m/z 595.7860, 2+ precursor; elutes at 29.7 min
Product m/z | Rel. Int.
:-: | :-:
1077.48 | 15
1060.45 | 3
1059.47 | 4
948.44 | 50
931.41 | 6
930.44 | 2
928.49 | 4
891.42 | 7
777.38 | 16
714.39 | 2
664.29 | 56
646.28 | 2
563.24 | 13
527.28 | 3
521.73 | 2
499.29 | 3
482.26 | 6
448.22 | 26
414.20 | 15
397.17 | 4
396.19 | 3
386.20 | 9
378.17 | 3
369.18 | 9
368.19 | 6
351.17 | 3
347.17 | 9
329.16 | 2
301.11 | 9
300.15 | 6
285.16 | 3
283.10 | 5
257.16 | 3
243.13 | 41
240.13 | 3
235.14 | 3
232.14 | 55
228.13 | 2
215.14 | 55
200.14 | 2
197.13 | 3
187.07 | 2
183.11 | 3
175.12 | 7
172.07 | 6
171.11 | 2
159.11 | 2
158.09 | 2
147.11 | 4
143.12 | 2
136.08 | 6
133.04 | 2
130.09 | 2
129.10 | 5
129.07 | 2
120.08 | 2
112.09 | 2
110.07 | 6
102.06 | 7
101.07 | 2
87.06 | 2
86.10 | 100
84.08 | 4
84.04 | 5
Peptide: IEGNITDTN(+0.98)GR (fair) / LEGNITDTN(+0.98)GR (speculative)
I/L variants: identical fragment masses.
Measured neutral mass: 1189.557 Da
Explained peaks for the leading candidate: {"86.10": "imm(L/I)", "664.29": "y6", "215.14": "a2", "232.14": "y2", "948.44": "y9", "243.13": "b2", "448.22": "y4", "777.38": "y7", "414.20": "b4", "1077.48": "y10", "563.24": "y5", "347.17": "y3", "301.11": "int EGN", "386.20": "a4", "102.06": "imm(E)", "891.42": "y8", "175.12": "y1", "300.15": "b3", "172.07": "int GN", "931.41": "y9-NH3", "283.10": "int EGN-H2O", "84.04": "imm(E-H2O)", "397.17": "b4-NH3", "1059.47": "y10-H2O", "499.29": "a5", "1060.45": "y10-NH3", "285.16": "int GNI", "396.19": "b4-H2O", "527.28": "b5", "329.16": "y3-H2O", "200.14": "int NI-CO", "646.28": "y6-H2O", "87.06": "imm(N)", "158.09": "y1-NH3", "228.13": "int NI", "187.07": "int EG", "112.09": "imm(R-NH3)"}

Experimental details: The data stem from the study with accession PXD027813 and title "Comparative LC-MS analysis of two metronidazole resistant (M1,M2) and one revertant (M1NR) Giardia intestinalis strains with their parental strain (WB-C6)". The material is from Giardia lamblia ATCC 50803. The sample: material: trophozoite cells; medium: TYI-S-33; strain: WB-C6; genotype: parental, metronidazole sensitive. Enzyme used for proteolysis: trypsin. Instrument and fragmentation method: Q Exactive Plus, HCD.